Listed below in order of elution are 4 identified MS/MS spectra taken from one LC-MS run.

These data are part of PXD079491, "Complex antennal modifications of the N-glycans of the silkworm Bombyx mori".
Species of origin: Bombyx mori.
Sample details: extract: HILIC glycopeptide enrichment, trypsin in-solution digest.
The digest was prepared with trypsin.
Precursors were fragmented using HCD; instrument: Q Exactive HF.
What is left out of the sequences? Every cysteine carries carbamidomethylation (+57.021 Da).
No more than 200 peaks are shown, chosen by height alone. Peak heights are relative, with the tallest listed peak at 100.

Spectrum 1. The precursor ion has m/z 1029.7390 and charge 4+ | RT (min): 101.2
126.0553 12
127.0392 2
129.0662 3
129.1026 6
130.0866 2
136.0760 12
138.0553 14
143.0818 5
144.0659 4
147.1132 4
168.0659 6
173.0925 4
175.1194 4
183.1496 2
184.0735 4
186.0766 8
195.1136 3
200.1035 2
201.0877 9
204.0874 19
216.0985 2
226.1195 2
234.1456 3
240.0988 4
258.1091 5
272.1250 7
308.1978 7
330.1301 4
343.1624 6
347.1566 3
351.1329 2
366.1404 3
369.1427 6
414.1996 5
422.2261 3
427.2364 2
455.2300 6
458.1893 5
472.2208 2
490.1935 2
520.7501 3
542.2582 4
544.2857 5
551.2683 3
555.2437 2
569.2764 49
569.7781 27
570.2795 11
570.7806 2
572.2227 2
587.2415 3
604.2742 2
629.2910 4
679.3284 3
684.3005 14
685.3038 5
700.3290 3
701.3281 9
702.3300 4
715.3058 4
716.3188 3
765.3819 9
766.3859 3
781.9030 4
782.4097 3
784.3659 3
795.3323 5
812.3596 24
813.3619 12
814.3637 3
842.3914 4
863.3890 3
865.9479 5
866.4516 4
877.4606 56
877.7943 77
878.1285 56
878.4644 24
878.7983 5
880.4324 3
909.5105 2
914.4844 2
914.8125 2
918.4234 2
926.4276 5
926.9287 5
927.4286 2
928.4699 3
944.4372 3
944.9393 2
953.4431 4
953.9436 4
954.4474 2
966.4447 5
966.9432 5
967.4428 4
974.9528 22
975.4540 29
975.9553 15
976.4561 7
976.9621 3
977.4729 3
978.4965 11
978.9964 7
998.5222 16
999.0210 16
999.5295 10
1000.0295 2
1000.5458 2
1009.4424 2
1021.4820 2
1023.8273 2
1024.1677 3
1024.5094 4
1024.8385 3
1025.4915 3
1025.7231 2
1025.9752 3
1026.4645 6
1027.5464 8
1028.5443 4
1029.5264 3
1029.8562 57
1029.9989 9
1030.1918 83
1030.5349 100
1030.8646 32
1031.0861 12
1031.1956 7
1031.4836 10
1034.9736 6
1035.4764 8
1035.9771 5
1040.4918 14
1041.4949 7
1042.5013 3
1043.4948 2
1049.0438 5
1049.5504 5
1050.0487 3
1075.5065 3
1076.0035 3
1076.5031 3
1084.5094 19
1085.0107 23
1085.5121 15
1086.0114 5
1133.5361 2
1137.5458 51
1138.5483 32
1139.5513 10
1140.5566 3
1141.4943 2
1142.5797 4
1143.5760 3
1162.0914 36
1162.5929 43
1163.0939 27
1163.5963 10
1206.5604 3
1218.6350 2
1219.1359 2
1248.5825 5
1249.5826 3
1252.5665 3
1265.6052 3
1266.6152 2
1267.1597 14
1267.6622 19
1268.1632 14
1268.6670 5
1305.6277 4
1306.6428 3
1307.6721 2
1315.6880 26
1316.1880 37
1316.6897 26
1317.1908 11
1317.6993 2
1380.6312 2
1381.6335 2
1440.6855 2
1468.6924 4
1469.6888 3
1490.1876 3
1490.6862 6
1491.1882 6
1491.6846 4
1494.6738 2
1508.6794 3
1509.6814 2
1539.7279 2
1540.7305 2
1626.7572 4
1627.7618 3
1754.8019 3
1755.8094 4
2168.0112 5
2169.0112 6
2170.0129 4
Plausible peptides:
  AAEAAQSAYYDPNRPQTAYVPPPYNDQPPTYQESTSK - confident, 99%
Molecular formula: C182H263N47O63
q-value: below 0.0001
Order not shown by the fragments: D11-R14, P15-A18, P23-Y24, S34-T35
Fragment annotation: 147.1132 -> y1+ +K, 234.1456 -> y2+ +S, 422.2261 -> y4+ +ST, 551.2683 -> y5+ +E, 679.3284 -> y6+ +Q, 842.3914 -> y7+ +Y, 472.2208 -> y8++ +T, 1040.4918 -> y9+ +P, 520.7501 -> y9++, 1137.5458 -> y10+ +P, 569.2764 -> y10++, 1265.6052 -> y11+ +Q, 1380.6312 -> y12+ +D, 1494.6738 -> y13+ +N, 1754.8019 -> y15+ +PY, 926.4276 -> y16++ +P, 974.9528 -> y17++ +P, 143.0818 -> b2+ +AA, 272.1250 -> b3+ +E, 343.1624 -> b4+ +A, 414.1996 -> b5+ +A, 542.2582 -> b6+ +Q, 629.2910 -> b7+ +S, 700.3290 -> b8+ +A, 863.3890 -> b9+ +Y, 1026.4645 -> b10+ +Y, 1508.6794 -> b14+, 953.4431 -> b18++, 1034.9736 -> b19++ +Y, 2168.0112 -> b20+ +V, 1084.5094 -> b20++, 1490.1876 -> b27++, 129.1026 -> y1-H2O+, 130.0866 -> y1-NH3+, 1248.5825 -> y11-NH3+, 966.4447 -> y17-NH3++, 944.4372 -> b18-H2O++, 1025.9752 -> b19-H2O++, 1075.5065 -> b20-H2O++, 455.2300 -> internal PPPY, 490.1935 -> internal YDPN, 684.3005 -> internal PPPYND, 715.3058 -> internal PPYNDQ, 136.0760 -> Y immonium, 569.7781 -> y10++ 13C, 570.2795 -> y10++ 13C2, 570.7806 -> y10++ 13C3, 685.3038 -> internal PPPYND 13C, 926.9287 -> y16++ 13C, 927.4286 -> y16++ 13C2, 944.9393 -> b18-H2O++ 13C, 953.9436 -> b18++ 13C, 954.4474 -> b18++ 13C2, 966.9432 -> y17-NH3++ 13C, 967.4428 -> y17-NH3++ 13C2, 975.4540 -> y17++ 13C, 975.9553 -> y17++ 13C2, 976.4561 -> y17++ 13C3, 1035.4764 -> b19++ 13C, 1035.9771 -> b19++ 13C2, 1041.4949 -> y9+ 13C, 1042.5013 -> y9+ 13C2, 1076.0035 -> b20-H2O++ 13C, 1076.5031 -> b20-H2O++ 13C2, 1085.0107 -> b20++ 13C, 1085.5121 -> b20++ 13C2, 1086.0114 -> b20++ 13C3, 1138.5483 -> y10+ 13C, 1139.5513 -> y10+ 13C2, 1140.5566 -> y10+ 13C3, 1249.5826 -> y11-NH3+ 13C, 1266.6152 -> y11+ 13C, 1381.6335 -> y12+ 13C, 1490.6862 -> b27++ 13C, 1491.1882 -> b27++ 13C2, 1491.6846 -> b27++ 13C3, 1509.6814 -> b14+ 13C, 1755.8094 -> y15+ 13C, 2169.0112 -> b20+ 13C, 2170.0129 -> b20+ 13C2
Another precursor seems to contribute: AEEQPPLPETPPAPAPPARPEELEPGSQR/3 at m/z 1029.86, with 175.1194 -> y1+, 201.0877 -> b2+, 330.1301 -> b3+, 458.1893 -> b4+, 544.2857 -> y5+, 555.2437 -> b5+, 765.3819 -> b7+

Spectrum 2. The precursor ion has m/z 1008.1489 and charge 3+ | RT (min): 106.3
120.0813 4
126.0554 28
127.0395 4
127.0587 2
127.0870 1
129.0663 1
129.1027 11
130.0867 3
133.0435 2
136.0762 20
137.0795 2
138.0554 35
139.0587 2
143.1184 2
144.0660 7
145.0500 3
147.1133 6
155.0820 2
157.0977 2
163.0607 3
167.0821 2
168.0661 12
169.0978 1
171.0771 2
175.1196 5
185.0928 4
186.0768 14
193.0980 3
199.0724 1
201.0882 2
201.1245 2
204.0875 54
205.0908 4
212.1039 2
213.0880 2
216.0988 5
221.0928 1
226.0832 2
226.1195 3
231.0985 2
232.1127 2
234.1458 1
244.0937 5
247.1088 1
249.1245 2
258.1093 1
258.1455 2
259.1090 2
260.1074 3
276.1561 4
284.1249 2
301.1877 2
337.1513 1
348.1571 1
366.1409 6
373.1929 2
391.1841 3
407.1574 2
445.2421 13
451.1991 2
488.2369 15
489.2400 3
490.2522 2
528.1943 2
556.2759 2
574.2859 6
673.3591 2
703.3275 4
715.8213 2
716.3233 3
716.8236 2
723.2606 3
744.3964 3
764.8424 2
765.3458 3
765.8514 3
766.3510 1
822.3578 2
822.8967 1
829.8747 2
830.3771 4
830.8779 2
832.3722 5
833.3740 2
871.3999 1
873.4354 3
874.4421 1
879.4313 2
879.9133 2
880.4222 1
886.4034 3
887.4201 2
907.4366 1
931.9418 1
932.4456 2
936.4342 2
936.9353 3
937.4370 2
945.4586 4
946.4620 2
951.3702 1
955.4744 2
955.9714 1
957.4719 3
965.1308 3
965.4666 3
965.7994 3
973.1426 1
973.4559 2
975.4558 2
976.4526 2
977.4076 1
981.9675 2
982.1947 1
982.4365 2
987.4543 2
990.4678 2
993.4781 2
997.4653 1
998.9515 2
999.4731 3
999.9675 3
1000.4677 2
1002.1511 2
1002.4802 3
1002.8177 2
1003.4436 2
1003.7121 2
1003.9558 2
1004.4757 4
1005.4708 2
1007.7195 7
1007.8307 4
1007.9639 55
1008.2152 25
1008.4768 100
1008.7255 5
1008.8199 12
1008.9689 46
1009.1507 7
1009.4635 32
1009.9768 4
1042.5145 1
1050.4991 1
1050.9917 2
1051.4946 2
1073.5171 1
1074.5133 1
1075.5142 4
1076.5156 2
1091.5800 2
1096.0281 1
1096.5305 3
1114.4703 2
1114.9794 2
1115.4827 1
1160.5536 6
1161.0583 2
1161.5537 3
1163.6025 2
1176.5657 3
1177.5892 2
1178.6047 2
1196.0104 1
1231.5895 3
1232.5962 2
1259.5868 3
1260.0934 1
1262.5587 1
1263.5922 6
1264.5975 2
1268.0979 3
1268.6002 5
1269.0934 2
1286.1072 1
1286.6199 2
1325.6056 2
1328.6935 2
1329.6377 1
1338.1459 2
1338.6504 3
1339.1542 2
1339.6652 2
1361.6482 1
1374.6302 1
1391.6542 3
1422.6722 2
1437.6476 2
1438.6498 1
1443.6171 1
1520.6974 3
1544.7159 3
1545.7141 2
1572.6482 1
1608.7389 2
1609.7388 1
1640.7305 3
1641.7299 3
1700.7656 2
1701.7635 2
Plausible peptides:
  ETAEFTKPLNTEEATEASQLESQPDEK - probable, 90%
Molecular formula: C127H200N32O53
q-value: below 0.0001
From protein: Uncharacterized protein (A0A8R2QWQ3)
Species: Bombyx mori
Order not shown by the fragments: A3-L9, N10-E16, S22-Q23
Fragment annotation: 147.1133 -> y1+ +K, 276.1561 -> y2+ +E, 391.1841 -> y3+ +D, 488.2369 -> y4+ +P, 703.3275 -> y6+ +SQ, 832.3722 -> y7+ +E, 945.4586 -> y8+ +L, 1073.5171 -> y9+ +Q, 1160.5536 -> y10+ +S, 1231.5895 -> y11+ +A, 1003.4436 -> y18++, 965.1308 -> y26+++, 231.0985 -> b2+ +ET, 931.9418 -> b17++, 975.4558 -> b18++ +S, 1096.0281 -> b20++ +QL, 1268.0979 -> b23++ +ESQ, 129.1027 -> y1-H2O+, 130.0867 -> y1-NH3+, 258.1455 -> y2-H2O+, 1050.9917 -> y19-H2O++, 213.0880 -> b2-H2O+, 284.1249 -> b3-H2O+, 887.4201 -> b8-NH3+, 1544.7159 -> b14-NH3+, 822.8967 -> b15-H2O++, 1259.5868 -> b23-NH3++, 120.0813 -> F immonium, 489.2400 -> y4+ 13C, 833.3740 -> y7+ 13C, 932.4456 -> b17++ 13C, 946.4620 -> y8+ 13C, 965.4666 -> y26+++ 13C, 965.7994 -> y26+++ 13C2, 1051.4946 -> y19-H2O++ 13C, 1074.5133 -> y9+ 13C, 1096.5305 -> b20++ 13C, 1161.5537 -> y10+ 13C, 1232.5962 -> y11+ 13C, 1260.0934 -> b23-NH3++ 13C, 1268.6002 -> b23++ 13C, 1269.0934 -> b23++ 13C2, 1545.7141 -> b14-NH3+ 13C

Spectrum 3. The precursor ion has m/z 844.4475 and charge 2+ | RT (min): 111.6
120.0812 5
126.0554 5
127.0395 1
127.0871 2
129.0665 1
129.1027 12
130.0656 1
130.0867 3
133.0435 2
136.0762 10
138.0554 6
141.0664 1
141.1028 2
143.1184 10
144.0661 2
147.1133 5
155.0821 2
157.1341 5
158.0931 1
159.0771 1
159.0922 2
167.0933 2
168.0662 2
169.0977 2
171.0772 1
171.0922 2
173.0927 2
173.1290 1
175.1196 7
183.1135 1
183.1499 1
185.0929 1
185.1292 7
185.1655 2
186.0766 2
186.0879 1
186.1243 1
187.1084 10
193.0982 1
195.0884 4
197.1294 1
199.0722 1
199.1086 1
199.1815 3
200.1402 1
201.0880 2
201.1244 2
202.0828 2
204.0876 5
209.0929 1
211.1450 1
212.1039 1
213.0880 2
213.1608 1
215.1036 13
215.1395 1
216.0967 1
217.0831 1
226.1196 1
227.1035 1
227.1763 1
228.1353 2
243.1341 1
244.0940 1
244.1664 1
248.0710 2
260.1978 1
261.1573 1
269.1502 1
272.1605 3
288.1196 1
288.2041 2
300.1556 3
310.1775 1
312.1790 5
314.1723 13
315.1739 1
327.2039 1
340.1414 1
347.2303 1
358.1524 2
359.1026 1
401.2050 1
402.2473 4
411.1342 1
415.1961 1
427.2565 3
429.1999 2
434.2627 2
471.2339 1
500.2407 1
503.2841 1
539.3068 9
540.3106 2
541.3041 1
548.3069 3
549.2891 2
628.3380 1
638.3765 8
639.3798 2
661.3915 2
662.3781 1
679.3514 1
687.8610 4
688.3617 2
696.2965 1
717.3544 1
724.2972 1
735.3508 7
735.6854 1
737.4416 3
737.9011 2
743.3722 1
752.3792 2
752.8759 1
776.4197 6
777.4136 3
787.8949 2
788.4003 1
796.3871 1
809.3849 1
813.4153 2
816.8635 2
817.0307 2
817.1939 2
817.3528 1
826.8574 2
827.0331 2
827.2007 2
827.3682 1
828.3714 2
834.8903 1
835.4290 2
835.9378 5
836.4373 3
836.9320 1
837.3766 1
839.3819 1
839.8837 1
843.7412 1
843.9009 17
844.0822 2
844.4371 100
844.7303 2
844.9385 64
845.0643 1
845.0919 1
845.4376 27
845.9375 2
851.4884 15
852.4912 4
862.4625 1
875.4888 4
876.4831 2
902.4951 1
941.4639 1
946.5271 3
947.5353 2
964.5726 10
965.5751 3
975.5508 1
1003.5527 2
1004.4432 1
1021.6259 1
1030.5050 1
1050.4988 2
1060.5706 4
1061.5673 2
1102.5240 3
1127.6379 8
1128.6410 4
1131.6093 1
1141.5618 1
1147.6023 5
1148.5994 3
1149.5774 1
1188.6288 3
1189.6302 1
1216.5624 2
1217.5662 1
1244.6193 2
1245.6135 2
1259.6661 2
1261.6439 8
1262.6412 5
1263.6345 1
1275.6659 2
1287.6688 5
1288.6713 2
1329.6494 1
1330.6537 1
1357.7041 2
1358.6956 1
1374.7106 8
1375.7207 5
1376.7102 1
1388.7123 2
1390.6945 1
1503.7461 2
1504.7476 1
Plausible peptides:
  DVVLNSNAVDINSSIK - confident, 99%
Molecular formula: C71H122N20O27
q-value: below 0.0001
Order not shown by the fragments: D1-V2
Fragment annotation: 147.1133 -> y1+ +K, 260.1978 -> y2+ +I, 347.2303 -> y3+ +S, 434.2627 -> y4+ +S, 548.3069 -> y5+ +N, 661.3915 -> y6+ +I, 776.4197 -> y7+ +D, 875.4888 -> y8+ +V, 946.5271 -> y9+ +A, 1060.5706 -> y10+ +N, 1147.6023 -> y11+ +S, 1261.6439 -> y12+ +N, 215.1036 -> b2+ +DV, 314.1723 -> b3+ +V, 427.2565 -> b4+ +L, 541.3041 -> b5+ +N, 628.3380 -> b6+ +S, 813.4153 -> b8+ +NA, 129.1027 -> y1-H2O+, 130.0867 -> y1-NH3+, 1244.6193 -> y12-NH3+, 1357.7041 -> y13-NH3+, 679.3514 -> y13-NH3++, 796.3871 -> b8-NH3+, 187.1084 -> a2+, 835.9378 -> prec-NH3++, 327.2039 -> internal VLN, 315.1739 -> b3+ 13C, 836.4373 -> prec-NH3++ 13C, 836.9320 -> prec-NH3++ 13C2, 947.5353 -> y9+ 13C, 1061.5673 -> y10+ 13C, 1148.5994 -> y11+ 13C, 1245.6135 -> y12-NH3+ 13C, 1262.6412 -> y12+ 13C, 1263.6345 -> y12+ 13C2

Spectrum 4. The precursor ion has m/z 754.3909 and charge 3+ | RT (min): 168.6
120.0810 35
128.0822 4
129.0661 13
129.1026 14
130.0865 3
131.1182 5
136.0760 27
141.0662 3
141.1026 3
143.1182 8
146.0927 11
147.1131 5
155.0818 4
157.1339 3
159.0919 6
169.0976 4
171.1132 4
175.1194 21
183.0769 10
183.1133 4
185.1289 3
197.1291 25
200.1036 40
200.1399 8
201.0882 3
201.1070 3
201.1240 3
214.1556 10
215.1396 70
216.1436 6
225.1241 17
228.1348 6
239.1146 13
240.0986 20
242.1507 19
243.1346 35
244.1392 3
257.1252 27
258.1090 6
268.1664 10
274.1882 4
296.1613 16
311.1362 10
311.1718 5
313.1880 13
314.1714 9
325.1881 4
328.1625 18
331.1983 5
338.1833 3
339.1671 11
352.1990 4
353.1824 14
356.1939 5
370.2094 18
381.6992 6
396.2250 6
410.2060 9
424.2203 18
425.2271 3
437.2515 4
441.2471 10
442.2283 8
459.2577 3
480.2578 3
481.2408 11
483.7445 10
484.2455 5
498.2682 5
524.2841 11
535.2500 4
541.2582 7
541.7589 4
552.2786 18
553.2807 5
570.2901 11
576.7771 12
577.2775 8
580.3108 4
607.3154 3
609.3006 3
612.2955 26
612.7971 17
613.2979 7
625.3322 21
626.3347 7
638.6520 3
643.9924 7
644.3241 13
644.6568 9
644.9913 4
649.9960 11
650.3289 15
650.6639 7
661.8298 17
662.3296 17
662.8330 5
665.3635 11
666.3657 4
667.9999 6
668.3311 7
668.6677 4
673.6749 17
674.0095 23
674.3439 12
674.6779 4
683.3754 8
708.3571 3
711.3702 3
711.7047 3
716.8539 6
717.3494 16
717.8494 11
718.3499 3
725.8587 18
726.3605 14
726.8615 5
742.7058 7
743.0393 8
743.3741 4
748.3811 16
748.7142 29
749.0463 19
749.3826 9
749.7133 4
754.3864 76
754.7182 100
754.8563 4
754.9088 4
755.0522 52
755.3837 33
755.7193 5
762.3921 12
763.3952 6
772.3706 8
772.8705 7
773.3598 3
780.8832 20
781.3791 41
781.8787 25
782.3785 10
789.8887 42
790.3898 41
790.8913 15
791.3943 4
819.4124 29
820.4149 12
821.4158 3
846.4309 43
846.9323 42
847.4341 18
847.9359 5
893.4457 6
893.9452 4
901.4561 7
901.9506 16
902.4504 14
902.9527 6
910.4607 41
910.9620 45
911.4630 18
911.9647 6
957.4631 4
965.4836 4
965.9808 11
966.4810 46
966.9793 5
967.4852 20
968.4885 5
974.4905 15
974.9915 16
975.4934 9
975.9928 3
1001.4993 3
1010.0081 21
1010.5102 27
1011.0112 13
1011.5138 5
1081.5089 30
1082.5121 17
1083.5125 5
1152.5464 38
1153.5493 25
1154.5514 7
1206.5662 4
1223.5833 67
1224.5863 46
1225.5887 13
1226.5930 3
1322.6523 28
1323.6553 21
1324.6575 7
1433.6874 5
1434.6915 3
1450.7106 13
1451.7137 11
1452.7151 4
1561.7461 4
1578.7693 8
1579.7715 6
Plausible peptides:
  ELAQQIQQVAADFGHTSYVR - confident, 99%
Molecular formula: C99H153N29O32
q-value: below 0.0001
Order not shown by the fragments: none
Fragment annotation: 175.1194 -> y1+ +R, 274.1882 -> y2+ +V, 437.2515 -> y3+ +Y, 524.2841 -> y4+ +S, 625.3322 -> y5+ +T, 762.3921 -> y6+ +H, 381.6992 -> y6++, 819.4124 -> y7+ +G, 410.2060 -> y7++, 966.4810 -> y8+ +F, 483.7445 -> y8++, 1081.5089 -> y9+ +D, 541.2582 -> y9++, 1152.5464 -> y10+ +A, 576.7771 -> y10++, 1223.5833 -> y11+ +A, 612.2955 -> y11++, 1322.6523 -> y12+ +V, 661.8298 -> y12++, 1450.7106 -> y13+ +Q, 725.8587 -> y13++, 1578.7693 -> y14+ +Q, 789.8887 -> y14++, 846.4309 -> y15++ +I, 910.4607 -> y16++ +Q, 974.4905 -> y17++ +Q, 649.9960 -> y17+++, 1010.0081 -> y18++ +A, 673.6749 -> y18+++, 711.3702 -> y19+++ +L, 243.1346 -> b2+ +EL, 314.1714 -> b3+ +A, 442.2283 -> b4+ +Q, 570.2901 -> b5+ +Q, 683.3754 -> b6+ +I, 607.3154 -> y5-H2O+, 1206.5662 -> y11-NH3+, 1433.6874 -> y13-NH3+, 716.8539 -> y13-H2O++, 717.3494 -> y13-NH3++, 1561.7461 -> y14-NH3+, 780.8832 -> y14-H2O++, 781.3791 -> y14-NH3++, 901.4561 -> y16-H2O++, 901.9506 -> y16-NH3++, 965.4836 -> y17-H2O++, 965.9808 -> y17-NH3++, 1001.4993 -> y18-NH3++, 225.1241 -> b2-H2O+, 296.1613 -> b3-H2O+, 424.2203 -> b4-H2O+, 552.2786 -> b5-H2O+, 665.3635 -> b6-H2O+, 215.1396 -> a2+, 748.3811 -> prec-H2O+++, 748.7142 -> prec-NH3+++, 754.3864 -> prec+++, 143.1182 -> internal VA-CO, 157.1339 -> internal LA-CO, 171.1132 -> internal VA, 185.1289 -> internal LA, 200.1036 -> internal AQ, 200.1399 -> internal QV-CO, 214.1556 -> internal QI-CO, 228.1348 -> internal QV, 239.1146 -> internal HT, 242.1507 -> internal QI, 257.1252 -> internal QQ, 258.1090 -> internal AAD, 313.1880 -> internal LAQ, 328.1625 -> internal AQQ, 356.1939 -> internal QQV, 370.2094 -> internal QQI, 441.2471 -> internal LAQQ, 498.2682 -> internal QQIQ, 120.0810 -> F immonium, 136.0760 -> Y immonium, 201.1070 -> internal AQ 13C, 216.1436 -> a2+ 13C, 244.1392 -> b2+ 13C, 425.2271 -> b4-H2O+ 13C, 484.2455 -> y8++ 13C, 541.7589 -> y9++ 13C, 553.2807 -> b5-H2O+ 13C, 577.2775 -> y10++ 13C, 612.7971 -> y11++ 13C, 613.2979 -> y11++ 13C2, 626.3347 -> y5+ 13C, 650.3289 -> y17+++ 13C, 650.6639 -> y17+++ 13C2, 662.3296 -> y12++ 13C, 662.8330 -> y12++ 13C2, 666.3657 -> b6-H2O+ 13C, 674.0095 -> y18+++ 13C, 674.3439 -> y18+++ 13C2, 674.6779 -> y18+++ 13C3, 711.7047 -> y19+++ 13C, 717.8494 -> y13-NH3++ 13C, 718.3499 -> y13-NH3++ 13C2, 726.3605 -> y13++ 13C, 726.8615 -> y13++ 13C2, 749.0463 -> prec-NH3+++ 13C, 749.3826 -> prec-NH3+++ 13C2, 749.7133 -> prec-NH3+++ 13C3, 754.7182 -> prec+++ 13C, 755.0522 -> prec+++ 13C2, 755.3837 -> prec+++ 13C3, 763.3952 -> y6+ 13C, 781.8787 -> y14-NH3++ 13C, 782.3785 -> y14-NH3++ 13C2, 790.3898 -> y14++ 13C, 790.8913 -> y14++ 13C2, 791.3943 -> y14++ 13C3, 820.4149 -> y7+ 13C, 821.4158 -> y7+ 13C2, 846.9323 -> y15++ 13C, 847.4341 -> y15++ 13C2, 847.9359 -> y15++ 13C3, 902.4504 -> y16-NH3++ 13C, 902.9527 -> y16-NH3++ 13C2, 910.9620 -> y16++ 13C, 911.4630 -> y16++ 13C2, 911.9647 -> y16++ 13C3, 967.4852 -> y8+ 13C, 968.4885 -> y8+ 13C2, 974.9915 -> y17++ 13C, 975.4934 -> y17++ 13C2, 975.9928 -> y17++ 13C3, 1010.5102 -> y18++ 13C, 1011.0112 -> y18++ 13C2, 1011.5138 -> y18++ 13C3, 1082.5121 -> y9+ 13C, 1083.5125 -> y9+ 13C2, 1153.5493 -> y10+ 13C, 1154.5514 -> y10+ 13C2, 1224.5863 -> y11+ 13C, 1225.5887 -> y11+ 13C2, 1226.5930 -> y11+ 13C3, 1323.6553 -> y12+ 13C, 1324.6575 -> y12+ 13C2, 1434.6915 -> y13-NH3+ 13C, 1451.7137 -> y13+ 13C, 1452.7151 -> y13+ 13C2, 1579.7715 -> y14+ 13C